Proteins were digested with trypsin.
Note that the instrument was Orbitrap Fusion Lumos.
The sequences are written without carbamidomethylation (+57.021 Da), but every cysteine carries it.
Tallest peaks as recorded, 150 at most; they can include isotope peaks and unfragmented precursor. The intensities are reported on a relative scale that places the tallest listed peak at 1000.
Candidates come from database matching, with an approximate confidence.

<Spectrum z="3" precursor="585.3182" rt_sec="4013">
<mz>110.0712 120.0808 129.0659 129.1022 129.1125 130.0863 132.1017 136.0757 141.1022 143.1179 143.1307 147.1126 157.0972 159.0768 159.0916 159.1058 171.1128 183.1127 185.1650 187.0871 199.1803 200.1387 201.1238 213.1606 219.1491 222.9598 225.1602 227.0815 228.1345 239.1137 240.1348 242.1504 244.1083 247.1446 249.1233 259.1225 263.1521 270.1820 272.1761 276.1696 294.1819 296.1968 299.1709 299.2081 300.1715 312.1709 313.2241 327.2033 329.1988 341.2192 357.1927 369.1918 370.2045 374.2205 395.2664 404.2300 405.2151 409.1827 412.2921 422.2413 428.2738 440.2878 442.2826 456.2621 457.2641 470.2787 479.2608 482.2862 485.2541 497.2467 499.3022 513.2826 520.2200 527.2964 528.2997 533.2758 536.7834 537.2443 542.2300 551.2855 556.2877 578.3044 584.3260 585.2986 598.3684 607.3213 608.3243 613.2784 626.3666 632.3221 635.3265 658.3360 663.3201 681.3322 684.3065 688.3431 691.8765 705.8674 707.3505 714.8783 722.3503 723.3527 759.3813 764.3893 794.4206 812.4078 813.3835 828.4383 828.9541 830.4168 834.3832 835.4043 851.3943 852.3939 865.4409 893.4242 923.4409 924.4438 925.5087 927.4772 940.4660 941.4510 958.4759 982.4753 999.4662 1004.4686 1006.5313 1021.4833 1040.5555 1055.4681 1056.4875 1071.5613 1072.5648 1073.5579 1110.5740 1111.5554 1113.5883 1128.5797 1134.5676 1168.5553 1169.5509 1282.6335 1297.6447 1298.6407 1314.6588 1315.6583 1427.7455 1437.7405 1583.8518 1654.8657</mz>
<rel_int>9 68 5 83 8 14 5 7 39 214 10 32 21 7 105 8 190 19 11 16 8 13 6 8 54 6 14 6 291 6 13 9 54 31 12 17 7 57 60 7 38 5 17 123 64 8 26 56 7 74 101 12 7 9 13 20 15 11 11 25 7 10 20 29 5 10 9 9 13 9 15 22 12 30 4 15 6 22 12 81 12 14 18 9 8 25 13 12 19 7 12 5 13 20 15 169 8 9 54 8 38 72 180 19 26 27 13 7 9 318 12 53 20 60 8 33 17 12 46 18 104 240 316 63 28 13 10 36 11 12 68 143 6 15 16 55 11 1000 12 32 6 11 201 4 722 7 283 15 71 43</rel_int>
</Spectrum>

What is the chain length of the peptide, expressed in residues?
16 residues long.

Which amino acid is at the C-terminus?
Lysine, symbol K.

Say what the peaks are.
y10 (1128.5797) | y11 (1314.6588) | y7 (830.4168) | y8 (958.4759) | b3 (228.1345) | y12 (1427.7455) | y8-NH3 (941.4510) | a2 (143.1179) | y11-NH3 (1297.6447) | b2 (171.1128) | y6 (759.3813) | y5 (688.3431) | y9 (1071.5613) | a4 (299.2081) | imm. W (159.0916) | y8-H2O (940.4660) | LWG internal (357.1927) | y1-H2O (129.1022) | y4 (551.2855) | AGVL internal (341.2192) | imm. F (120.0808) | LW internal (300.1715) | LW-CO internal (272.1761) | GVL internal (270.1820) | b4 (327.2033) | y10-NH3 (1111.5554) | WG internal (244.1083) | y15 (1654.8657) | y2 (294.1819) | y1 (147.1126) | GVLW internal (456.2621) | y7-H2O (812.4078) | y3 (422.2413) | GV internal (157.0972) | y3-H2O (404.2300) | b6 (626.3666) | GIQ internal (299.1709) | y10-H2O (1110.5740) | y4-H2O (533.2758) | y3-NH3 (405.2151) | y1-NH3 (130.0863) | y7-NH3 (813.3835) | a3 (200.1387) | WGIQ internal (485.2541) | VL-CO internal (185.1650) | a5 (412.2921) | AAHE internal (409.1827) | b5 (440.2878) | LWGI internal (470.2787) | imm. H (110.0712) | y12-NH3++ (705.8674) | IQ internal (242.1504) | VL internal (213.1606) | a6 (598.3684) | y2-H2O (276.1696) | y11 iso1 (1315.6583) | y9 iso1 (1072.5648) | AG internal (129.0659) | GVLW internal iso1 (457.2641) | y11-NH3 iso1 (1298.6407)

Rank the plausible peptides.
{"VAGVLWGIQAAHEQFK": "99%"}

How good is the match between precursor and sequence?
Expected m/z 585.3177; deviation +0.9 ppm.

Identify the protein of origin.
Diacetyl reductase [(S)-acetoin forming] (butA, P66775), residues 113 to 128.